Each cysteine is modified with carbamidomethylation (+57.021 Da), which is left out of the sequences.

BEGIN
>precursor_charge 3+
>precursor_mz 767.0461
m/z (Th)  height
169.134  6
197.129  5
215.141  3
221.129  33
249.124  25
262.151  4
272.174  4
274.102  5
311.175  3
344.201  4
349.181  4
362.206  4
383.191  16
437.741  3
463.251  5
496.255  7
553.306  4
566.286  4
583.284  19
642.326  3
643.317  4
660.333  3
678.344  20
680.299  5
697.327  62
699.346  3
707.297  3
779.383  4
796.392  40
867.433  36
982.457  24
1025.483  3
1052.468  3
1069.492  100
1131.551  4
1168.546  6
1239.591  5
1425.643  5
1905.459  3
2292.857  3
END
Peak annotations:
m/z 262.151: y2
m/z 349.181: y3
m/z 496.255: y4
m/z 583.284: y5
m/z 697.327: y6
m/z 796.392: y7
m/z 867.433: y8
m/z 982.457: y9
m/z 1069.492: y10
m/z 1168.546: y11
m/z 1239.591: y12
m/z 1425.643: y14
m/z 249.124: b2
m/z 362.206: b3
m/z 463.251: b4
m/z 678.344: b6
m/z 1131.551: b11
m/z 680.299: y6-17
m/z 779.383: y7-17
m/z 1052.468: y10-17
m/z 344.201: b3-18
m/z 660.333: b6-18
m/z 221.129: a2
m/z 169.134: internal-PV-28
m/z 197.129: internal-PV
m/z 274.102: internal-SDA
m/z 383.191: internal-PVAD
Ranking:
#1 TFLTTNPVADAVSDAVNSFSSR: near certain
PTMs: none
Calculated mass: 2298.1128 Da
Bonds covered: 16 of 21
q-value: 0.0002
Protein: Translocase of outer membrane 40 kDa subunit (BJF96_g6014, A0A2J8DV97)
Species: Verticillium dahliae
Neutral mass: 2298.116 Da

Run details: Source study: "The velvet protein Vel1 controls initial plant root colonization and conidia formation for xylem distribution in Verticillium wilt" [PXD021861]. The sample was sourced from Verticillium dahliae JR2. Experimental condition: strain: JR2; material: mycelium; medium: potato dextrose medium; time: 72 h growth; extract: GFP-Trap affinity pull-down. The proteins underwent trypsin digestion. Mass spectrometer: Q Exactive HF. Charge deconvolution was applied to those fragments whose charge was readable.